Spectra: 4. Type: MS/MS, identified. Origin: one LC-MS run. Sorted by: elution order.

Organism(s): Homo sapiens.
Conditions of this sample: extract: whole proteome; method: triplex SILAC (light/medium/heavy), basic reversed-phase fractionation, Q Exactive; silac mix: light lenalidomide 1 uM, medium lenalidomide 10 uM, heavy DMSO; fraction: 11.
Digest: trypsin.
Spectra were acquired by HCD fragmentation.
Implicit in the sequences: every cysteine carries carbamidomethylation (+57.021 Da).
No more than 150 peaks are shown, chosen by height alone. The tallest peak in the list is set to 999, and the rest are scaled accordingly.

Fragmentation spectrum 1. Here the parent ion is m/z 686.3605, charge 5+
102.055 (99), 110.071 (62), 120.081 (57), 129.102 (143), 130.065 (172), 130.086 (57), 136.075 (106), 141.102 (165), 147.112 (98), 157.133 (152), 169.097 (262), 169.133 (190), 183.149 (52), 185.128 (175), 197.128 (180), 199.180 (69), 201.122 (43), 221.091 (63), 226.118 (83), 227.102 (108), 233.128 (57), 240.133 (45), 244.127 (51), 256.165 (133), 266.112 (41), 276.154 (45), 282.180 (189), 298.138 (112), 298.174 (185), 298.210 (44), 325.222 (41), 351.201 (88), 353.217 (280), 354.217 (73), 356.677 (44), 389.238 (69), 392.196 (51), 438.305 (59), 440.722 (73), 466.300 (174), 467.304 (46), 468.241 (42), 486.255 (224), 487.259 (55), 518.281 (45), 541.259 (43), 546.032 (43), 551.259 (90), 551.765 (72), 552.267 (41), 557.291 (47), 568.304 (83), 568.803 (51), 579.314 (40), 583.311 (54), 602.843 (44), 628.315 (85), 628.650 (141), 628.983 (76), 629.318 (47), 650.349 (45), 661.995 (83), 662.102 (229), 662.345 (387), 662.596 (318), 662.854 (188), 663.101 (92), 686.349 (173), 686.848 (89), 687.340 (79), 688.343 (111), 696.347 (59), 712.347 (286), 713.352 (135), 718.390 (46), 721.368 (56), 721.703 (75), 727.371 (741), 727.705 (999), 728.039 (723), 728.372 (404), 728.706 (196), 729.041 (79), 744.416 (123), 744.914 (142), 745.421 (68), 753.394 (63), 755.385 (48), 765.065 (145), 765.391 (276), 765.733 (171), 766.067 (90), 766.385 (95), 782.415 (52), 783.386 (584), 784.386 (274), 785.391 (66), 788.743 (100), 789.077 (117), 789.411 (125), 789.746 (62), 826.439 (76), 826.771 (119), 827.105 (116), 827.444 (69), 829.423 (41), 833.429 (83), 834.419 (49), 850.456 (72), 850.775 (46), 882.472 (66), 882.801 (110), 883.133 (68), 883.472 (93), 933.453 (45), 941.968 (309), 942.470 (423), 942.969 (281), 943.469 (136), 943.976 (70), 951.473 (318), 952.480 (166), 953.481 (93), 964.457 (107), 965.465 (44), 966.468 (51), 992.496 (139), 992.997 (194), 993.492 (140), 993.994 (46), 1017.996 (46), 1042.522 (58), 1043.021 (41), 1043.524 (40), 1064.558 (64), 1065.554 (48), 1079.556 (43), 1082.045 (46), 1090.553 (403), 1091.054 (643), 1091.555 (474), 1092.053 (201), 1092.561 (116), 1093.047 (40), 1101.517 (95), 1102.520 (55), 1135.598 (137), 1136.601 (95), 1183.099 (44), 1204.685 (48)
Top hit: DKLEPEAPALALPVTPQKEWLHMDTVELEK
Estimated probability: 99%
Explained intensity: 75%
Stretches of unproven order: D1-K2, L3-E4, P13-V14, P16-L21, T25-V26
Peaks accounted for:
immonium E: 102.055
immonium H: 110.071
y1-H2O: 129.102
y1-NH3: 130.086
internal AP-CO: 141.102
y1: 147.112
internal AL-CO: 157.133
internal AP: 169.097
internal PV-CO: 169.133
internal AL: 185.128
internal PV: 197.128
internal VT: 201.122
b2-H2O: 226.118
b2-NH3: 227.102
internal APA: 240.133
b2: 244.127
internal ALA: 256.165
y2: 276.154
internal PAL: 282.180
internal PEA: 298.138
internal PVT: 298.174
internal LAL: 298.210
internal APAL: 353.217
internal APAL iso1: 354.217
b6^2: 356.677
y3: 389.238
b7^2: 392.196
b8^2: 440.722
internal PALAL: 466.300
internal PALAL iso1: 467.304
b4-H2O: 468.241
b4: 486.255
b4 iso1: 487.259
y4: 518.281
y9^2: 551.259
y9^2 iso1: 551.765
y9^2 iso2: 552.267
b11^2: 568.304
b11^2 iso1: 568.803
internal PEAPAL: 579.314
b5: 583.311
y15^3: 628.315
y15^3 iso1: 628.650
y15^3 iso2: 628.983
y15^3 iso3: 629.318
y16^3: 661.995
b6: 712.347
b6 iso1: 713.352
y6: 718.390
y18^3: 727.371
y18^3 iso1: 727.705
y18^3 iso2: 728.039
y18^3 iso3: 728.372
y19^3: 765.065
internal PQKEWL: 782.415
b7: 783.386
b7 iso1: 784.386
b7 iso2: 785.391
y20^3: 788.743
y20^3 iso1: 789.077
y20^3 iso2: 789.411
y20^3 iso3: 789.746
y21^3: 826.439
y21^3 iso1: 826.771
y21^3 iso2: 827.105
y21^3 iso3: 827.444
y7: 833.429
y23^3: 882.472
y23^3 iso1: 882.801
y23^3 iso2: 883.133
y23^3 iso3: 883.472
y15^2: 941.968
y15^2 iso1: 942.470
y15^2 iso2: 942.969
y15^2 iso3: 943.469
b9: 951.473
b9 iso1: 952.480
b9 iso2: 953.481
y8: 964.457
y8 iso1: 965.465
y8 iso2: 966.468
y16^2: 992.496
y16^2 iso1: 992.997
y16^2 iso2: 993.492
y16^2 iso3: 993.994
b10: 1064.558
b10 iso1: 1065.554
y18^2: 1090.553
y18^2 iso1: 1091.054
y18^2 iso2: 1091.555
y18^2 iso3: 1092.053
y9: 1101.517
y9 iso1: 1102.520
b11: 1135.598
b11 iso1: 1136.601

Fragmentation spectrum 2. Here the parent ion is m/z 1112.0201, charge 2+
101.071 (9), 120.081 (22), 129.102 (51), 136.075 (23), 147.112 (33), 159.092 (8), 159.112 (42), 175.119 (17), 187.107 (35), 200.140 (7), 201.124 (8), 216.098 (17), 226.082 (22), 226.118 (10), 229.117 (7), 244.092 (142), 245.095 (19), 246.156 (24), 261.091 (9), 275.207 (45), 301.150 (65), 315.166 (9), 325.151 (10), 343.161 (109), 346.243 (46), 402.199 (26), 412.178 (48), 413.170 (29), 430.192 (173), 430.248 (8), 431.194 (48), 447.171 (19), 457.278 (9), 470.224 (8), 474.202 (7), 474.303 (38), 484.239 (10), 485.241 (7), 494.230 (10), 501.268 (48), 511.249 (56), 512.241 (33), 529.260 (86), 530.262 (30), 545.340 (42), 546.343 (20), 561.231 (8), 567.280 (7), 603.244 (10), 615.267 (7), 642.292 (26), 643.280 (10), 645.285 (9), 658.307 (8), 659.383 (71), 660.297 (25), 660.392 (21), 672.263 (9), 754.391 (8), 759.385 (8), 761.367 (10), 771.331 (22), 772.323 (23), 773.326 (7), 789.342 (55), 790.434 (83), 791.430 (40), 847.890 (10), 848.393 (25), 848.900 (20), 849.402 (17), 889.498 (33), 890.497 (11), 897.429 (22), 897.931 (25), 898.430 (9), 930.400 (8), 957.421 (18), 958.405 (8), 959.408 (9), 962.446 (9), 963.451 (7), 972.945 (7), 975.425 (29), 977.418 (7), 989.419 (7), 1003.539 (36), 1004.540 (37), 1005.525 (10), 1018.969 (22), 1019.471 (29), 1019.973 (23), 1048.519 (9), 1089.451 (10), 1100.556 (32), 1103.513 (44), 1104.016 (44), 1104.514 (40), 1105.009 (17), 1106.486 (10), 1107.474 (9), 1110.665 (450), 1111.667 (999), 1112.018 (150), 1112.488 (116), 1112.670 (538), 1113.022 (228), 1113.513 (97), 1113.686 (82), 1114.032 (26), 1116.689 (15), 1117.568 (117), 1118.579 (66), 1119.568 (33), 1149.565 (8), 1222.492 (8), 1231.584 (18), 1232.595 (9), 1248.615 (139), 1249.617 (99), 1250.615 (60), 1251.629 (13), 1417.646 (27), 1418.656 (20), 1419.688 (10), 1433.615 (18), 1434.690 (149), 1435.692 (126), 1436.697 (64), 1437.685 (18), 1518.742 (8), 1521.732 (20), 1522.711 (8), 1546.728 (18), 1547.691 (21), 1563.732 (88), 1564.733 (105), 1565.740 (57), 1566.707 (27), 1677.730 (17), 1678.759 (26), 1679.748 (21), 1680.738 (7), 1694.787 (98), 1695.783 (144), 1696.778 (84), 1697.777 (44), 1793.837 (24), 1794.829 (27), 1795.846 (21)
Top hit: SVNEVMEWMNNVMNAQAKK
Estimated probability: 99%
Explained intensity: 56%
Stretches of unproven order: S1-V2
Peaks accounted for:
immonium Q: 101.071
y1-H2O: 129.102
y1: 147.112
immonium W: 159.092
a2: 159.112
b2: 187.107
internal AK: 200.140
internal EV-CO: 201.124
internal NE-CO: 216.098
internal NE-H2O: 226.082
internal EV: 229.117
internal NE: 244.092
internal NE iso1: 245.095
internal ME: 261.091
y2: 275.207
b3: 301.150
internal VNE-H2O: 325.151
internal VNE: 343.161
y3: 346.243
a4: 402.199
b4-H2O: 412.178
b4-NH3: 413.170
b4: 430.192
b4 iso1: 431.194
internal MEW: 447.171
y4-NH3: 457.278
internal NEVM: 474.202
y4: 474.303
a5: 501.268
b5-H2O: 511.249
b5-NH3: 512.241
b5: 529.260
b5 iso1: 530.262
y5: 545.340
y5 iso1: 546.343
b6-H2O: 642.292
b6-NH3: 643.280
y6: 659.383
b6: 660.297
b7-H2O: 771.331
b7-NH3: 772.323
b7-NH3 iso1: 773.326
b7: 789.342
y7: 790.434
y7 iso1: 791.430
y14^2: 847.890
y8: 889.498
y8 iso1: 890.497
y15^2: 897.429
y15^2 iso1: 897.931
y15^2 iso2: 898.430
b8-H2O: 957.421
b8-NH3: 958.405
b8-NH3 iso1: 959.408
b8: 975.425
y9: 1003.539
y9 iso1: 1004.540
y17^2: 1018.969
y17^2 iso1: 1019.471
y17^2 iso2: 1019.973
b9-NH3: 1089.451
y10-NH3: 1100.556
p-NH3^2: 1103.513
p-NH3^2 iso1: 1104.016
p-NH3^2 iso2: 1104.514
p-NH3^2 iso3: 1105.009
p^2: 1112.018
y10: 1117.568
y10 iso1: 1118.579
y11-NH3: 1231.584
y11-NH3 iso1: 1232.595
y11: 1248.615
y11 iso1: 1249.617
y11 iso2: 1250.615
y12-NH3: 1417.646
y12-NH3 iso1: 1418.656
b12: 1433.615
y12: 1434.690
y12 iso1: 1435.692
y12 iso2: 1436.697
y13-NH3: 1546.728
y13: 1563.732
y13 iso1: 1564.733
y13 iso2: 1565.740
y14-NH3: 1677.730
y14: 1694.787
y14 iso1: 1695.783
y14 iso2: 1696.778
y14 iso3: 1697.777
y15: 1793.837
y15 iso1: 1794.829
y15 iso2: 1795.846

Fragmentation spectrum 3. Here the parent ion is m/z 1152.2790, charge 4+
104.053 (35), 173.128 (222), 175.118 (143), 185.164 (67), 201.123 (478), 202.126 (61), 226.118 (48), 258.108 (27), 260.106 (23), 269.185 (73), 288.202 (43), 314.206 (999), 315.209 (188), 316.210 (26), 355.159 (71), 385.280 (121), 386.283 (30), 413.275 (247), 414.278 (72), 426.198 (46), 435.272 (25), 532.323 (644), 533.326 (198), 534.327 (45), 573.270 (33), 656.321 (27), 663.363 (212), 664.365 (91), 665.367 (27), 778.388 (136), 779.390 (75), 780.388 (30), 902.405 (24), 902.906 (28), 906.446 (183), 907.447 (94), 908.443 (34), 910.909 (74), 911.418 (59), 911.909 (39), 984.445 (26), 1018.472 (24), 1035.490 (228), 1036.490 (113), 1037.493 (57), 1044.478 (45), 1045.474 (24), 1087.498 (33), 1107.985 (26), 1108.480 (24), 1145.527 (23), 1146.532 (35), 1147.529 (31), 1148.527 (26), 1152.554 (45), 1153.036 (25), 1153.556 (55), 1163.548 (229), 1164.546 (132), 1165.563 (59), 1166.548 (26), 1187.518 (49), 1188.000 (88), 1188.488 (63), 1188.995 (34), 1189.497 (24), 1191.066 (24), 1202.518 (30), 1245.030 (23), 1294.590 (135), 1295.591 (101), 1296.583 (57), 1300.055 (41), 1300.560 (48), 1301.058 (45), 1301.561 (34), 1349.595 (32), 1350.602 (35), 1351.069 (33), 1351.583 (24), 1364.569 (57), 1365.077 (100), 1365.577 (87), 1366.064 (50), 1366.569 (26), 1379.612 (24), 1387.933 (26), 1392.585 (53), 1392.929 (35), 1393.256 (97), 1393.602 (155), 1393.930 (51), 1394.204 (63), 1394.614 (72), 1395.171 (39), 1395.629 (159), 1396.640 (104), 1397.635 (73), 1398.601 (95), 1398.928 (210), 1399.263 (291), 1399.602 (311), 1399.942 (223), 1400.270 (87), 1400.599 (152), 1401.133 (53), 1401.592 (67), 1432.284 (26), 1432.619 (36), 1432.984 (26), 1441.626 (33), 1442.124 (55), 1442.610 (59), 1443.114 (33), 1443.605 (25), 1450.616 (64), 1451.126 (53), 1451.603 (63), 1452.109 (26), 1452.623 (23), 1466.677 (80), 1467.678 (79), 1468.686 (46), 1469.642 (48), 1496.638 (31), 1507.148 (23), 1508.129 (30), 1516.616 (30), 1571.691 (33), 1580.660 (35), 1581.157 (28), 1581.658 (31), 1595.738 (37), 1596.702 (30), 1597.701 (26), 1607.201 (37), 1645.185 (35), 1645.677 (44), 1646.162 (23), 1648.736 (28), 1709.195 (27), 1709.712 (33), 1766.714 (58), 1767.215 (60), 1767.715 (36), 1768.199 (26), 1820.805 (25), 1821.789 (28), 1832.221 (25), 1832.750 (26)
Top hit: SLLVPVDESKTNTDDFFKDINSCCPQEATMQEQDMPFLR
Estimated probability: 99%
Explained intensity: 65%
Stretches of unproven order: S1-L2, P5-F17, K18-C24, P25-E27
Peaks accounted for:
immonium M: 104.053
a2: 173.128
y1: 175.118
b2: 201.123
b2 iso1: 202.126
internal PQ: 226.118
internal QE: 258.108
internal MQ: 260.106
y2: 288.202
b3: 314.206
b3 iso1: 315.209
b3 iso2: 316.210
internal PQE: 355.159
a4: 385.280
a4 iso1: 386.283
b4: 413.275
b4 iso1: 414.278
internal PQEA: 426.198
y3: 435.272
y4: 532.323
y4 iso1: 533.326
y4 iso2: 534.327
y9-H2O^2: 573.270
internal PVDESK: 656.321
y5: 663.363
y5 iso1: 664.365
y5 iso2: 665.367
y6: 778.388
y6 iso1: 779.390
y6 iso2: 780.388
y15-NH3^2: 902.405
y15-NH3^2 iso1: 902.906
y7: 906.446
y7 iso1: 907.447
y7 iso2: 908.443
y15^2: 910.909
y15^2 iso1: 911.418
y8-NH3: 1018.472
y8: 1035.490
y8 iso1: 1036.490
y8 iso2: 1037.493
y9-H2O: 1145.527
y9-NH3: 1146.532
y9-NH3 iso1: 1147.529
y9-NH3 iso2: 1148.527
y9: 1163.548
y9 iso1: 1164.546
y10: 1294.590
y10 iso1: 1295.591
y10 iso2: 1296.583
y22^2: 1349.595
y11: 1395.629
y11 iso1: 1396.640
y11 iso2: 1397.635
y35^3: 1398.601
y35^3 iso1: 1398.928
y35^3 iso2: 1399.263
y35^3 iso3: 1399.602
y12: 1466.677
y12 iso1: 1467.678
y12 iso2: 1468.686

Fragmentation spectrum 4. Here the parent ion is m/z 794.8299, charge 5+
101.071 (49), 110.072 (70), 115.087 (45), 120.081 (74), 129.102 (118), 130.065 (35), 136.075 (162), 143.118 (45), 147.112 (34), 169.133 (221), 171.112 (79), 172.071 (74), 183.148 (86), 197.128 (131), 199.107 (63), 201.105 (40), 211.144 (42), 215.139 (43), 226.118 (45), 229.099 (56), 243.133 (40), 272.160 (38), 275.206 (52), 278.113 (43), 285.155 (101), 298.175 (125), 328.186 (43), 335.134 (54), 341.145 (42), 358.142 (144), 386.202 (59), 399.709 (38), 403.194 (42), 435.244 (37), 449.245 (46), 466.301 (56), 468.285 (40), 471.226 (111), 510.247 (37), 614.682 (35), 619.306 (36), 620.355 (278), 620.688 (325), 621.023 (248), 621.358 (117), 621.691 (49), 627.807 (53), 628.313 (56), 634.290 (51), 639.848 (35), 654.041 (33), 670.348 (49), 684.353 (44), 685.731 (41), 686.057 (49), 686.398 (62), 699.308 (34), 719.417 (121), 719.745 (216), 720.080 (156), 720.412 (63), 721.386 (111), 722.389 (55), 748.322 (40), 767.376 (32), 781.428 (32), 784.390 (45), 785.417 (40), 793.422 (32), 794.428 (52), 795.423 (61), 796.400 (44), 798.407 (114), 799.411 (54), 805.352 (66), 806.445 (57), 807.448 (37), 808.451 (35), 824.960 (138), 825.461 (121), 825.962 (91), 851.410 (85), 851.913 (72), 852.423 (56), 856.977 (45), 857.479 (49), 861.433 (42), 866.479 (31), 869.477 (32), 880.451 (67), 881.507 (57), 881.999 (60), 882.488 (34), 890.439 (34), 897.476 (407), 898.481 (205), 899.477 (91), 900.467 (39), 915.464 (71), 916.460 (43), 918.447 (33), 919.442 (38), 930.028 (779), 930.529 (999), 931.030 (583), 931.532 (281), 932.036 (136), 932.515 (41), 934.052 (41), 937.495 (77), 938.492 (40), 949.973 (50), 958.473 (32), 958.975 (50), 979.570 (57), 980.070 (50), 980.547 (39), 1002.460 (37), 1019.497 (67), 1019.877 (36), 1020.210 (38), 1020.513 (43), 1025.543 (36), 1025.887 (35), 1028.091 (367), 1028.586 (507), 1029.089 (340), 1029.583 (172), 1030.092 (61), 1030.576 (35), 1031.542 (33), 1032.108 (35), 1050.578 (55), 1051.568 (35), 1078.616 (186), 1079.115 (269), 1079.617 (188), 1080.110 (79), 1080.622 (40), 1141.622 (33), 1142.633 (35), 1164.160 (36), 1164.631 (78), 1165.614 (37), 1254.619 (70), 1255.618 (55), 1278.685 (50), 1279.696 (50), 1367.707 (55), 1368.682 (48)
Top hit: LKENGQQVPMELYNGITPVPLSGLIHIIGHPYGEKK
Estimated probability: 90%
Explained intensity: 72%
Stretches of unproven order: L1-Q6, P9-E11, Y13-G15, S22-I25, G29-H30, P31-E34
Peaks accounted for:
immonium Q: 101.071
immonium H: 110.072
y1-H2O: 129.102
immonium Y: 136.075
y1: 147.112
internal GIT: 272.160
y2: 275.206
internal NGI: 285.155
internal TPV: 298.175
internal YNG: 335.134
internal PME: 358.142
internal NGIT: 386.202
b7^2: 399.709
b8^2: 449.245
internal PMEL: 471.226
b11-NH3^2: 619.306
y17^3: 620.355
y17^3 iso1: 620.688
y17^3 iso2: 621.023
y17^3 iso3: 621.358
b11^2: 627.807
b11^2 iso1: 628.313
internal PMELY: 634.290
y11^2: 639.848
b6: 670.348
b12^2: 684.353
y19^3: 685.731
y20^3: 719.417
y20^3 iso1: 719.745
y20^3 iso2: 720.080
y20^3 iso3: 720.412
y6: 721.386
y6 iso1: 722.389
b7: 798.407
b7 iso1: 799.411
y15^2: 824.960
y15^2 iso1: 825.461
y15^2 iso2: 825.962
b15^2: 851.410
b15^2 iso1: 851.913
a8: 869.477
b8-NH3: 880.451
y16^2: 881.507
b8: 897.476
b8 iso1: 898.481
b8 iso2: 899.477
y8: 915.464
y8 iso1: 916.460
y17^2: 930.028
y17^2 iso1: 930.529
y17^2 iso2: 931.030
y17^2 iso3: 931.532
b17-NH3^2: 949.973
b17^2: 958.473
b17^2 iso1: 958.975
y18^2: 979.570
y18^2 iso1: 980.070
y19^2: 1028.091
y19^2 iso1: 1028.586
y19^2 iso2: 1029.089
y19^2 iso3: 1029.583
y20^2: 1078.616
y20^2 iso1: 1079.115
y20^2 iso2: 1079.617
y20^2 iso3: 1080.110
y10: 1141.622
y10 iso1: 1142.633
b11: 1254.619
b11 iso1: 1255.618
y11: 1278.685
y11 iso1: 1279.696
b12: 1367.707